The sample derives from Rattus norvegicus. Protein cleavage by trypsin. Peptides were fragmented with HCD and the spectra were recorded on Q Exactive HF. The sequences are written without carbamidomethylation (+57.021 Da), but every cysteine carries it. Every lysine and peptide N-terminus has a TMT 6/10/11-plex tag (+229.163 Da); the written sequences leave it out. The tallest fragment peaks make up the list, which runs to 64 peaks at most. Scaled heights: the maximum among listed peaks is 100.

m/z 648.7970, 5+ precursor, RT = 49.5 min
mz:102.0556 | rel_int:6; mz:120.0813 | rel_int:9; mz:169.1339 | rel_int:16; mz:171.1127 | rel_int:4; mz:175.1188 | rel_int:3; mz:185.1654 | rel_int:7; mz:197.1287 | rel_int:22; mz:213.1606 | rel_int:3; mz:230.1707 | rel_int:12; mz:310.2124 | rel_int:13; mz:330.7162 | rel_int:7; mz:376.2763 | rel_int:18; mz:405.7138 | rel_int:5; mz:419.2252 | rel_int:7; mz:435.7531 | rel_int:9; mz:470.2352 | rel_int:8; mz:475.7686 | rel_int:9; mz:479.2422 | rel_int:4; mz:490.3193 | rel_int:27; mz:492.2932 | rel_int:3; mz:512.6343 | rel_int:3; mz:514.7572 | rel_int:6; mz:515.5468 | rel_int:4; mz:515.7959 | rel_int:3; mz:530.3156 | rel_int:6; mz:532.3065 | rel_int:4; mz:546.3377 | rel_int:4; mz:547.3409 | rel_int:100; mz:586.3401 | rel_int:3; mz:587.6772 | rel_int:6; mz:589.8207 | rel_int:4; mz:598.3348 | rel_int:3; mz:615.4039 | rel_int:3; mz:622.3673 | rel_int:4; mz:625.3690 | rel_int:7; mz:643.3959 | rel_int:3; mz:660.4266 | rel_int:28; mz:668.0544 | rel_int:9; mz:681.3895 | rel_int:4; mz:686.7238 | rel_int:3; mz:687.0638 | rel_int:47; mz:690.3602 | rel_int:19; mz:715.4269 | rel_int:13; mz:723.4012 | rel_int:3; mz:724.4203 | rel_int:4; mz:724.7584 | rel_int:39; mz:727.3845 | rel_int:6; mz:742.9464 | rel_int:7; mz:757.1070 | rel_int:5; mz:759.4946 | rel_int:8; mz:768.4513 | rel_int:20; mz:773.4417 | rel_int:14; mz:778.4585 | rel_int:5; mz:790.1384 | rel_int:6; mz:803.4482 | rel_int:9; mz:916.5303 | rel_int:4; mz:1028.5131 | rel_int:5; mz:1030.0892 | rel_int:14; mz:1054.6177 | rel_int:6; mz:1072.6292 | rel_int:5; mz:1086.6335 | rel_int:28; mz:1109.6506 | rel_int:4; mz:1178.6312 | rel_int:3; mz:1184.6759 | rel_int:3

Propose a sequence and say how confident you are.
{"NELHNLLDKPQLQGIPVLVLGNK": "very strong"}

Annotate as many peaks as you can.
y3 at 547.3409, b14³⁺ at 687.0638, b15³⁺ at 724.7584, b15²⁺ at 1086.6335, y4 at 660.4266, y2 at 490.3193, internal PV at 197.1287, b9²⁺ at 768.4513, y1 at 376.2763, internal PV-CO at 169.1339, b14²⁺ at 1030.0892, internal IPV at 310.2124, tag ion at 230.1707, b6²⁺ at 475.7686, b13³⁺ at 668.0544, y5 at 759.4946, b5²⁺ at 419.2252, b12³⁺ at 625.3690, y4²⁺ at 330.7162, internal VL-CO at 185.1654, y3-NH3 at 530.3156, b11³⁺ at 587.6772, imm. E at 102.0556, b17³⁺ at 790.1384, b16³⁺ at 757.1070, b7²⁺ at 532.3065, b8²⁺ at 589.8207, internal GI at 171.1127, b3 at 586.3401, internal VL at 213.1606, y4-NH3 at 643.3959, b4 at 723.4012, b9³⁺ at 512.6343, b8 at 1178.6312
Probable second peptide in the scan: EPAAETEALLGMDLVR [z=3] - y1 at 175.1188, y6 at 690.3602, b5 at 727.3845, y7 at 803.4482, y8 at 916.5303, b8 at 1028.5131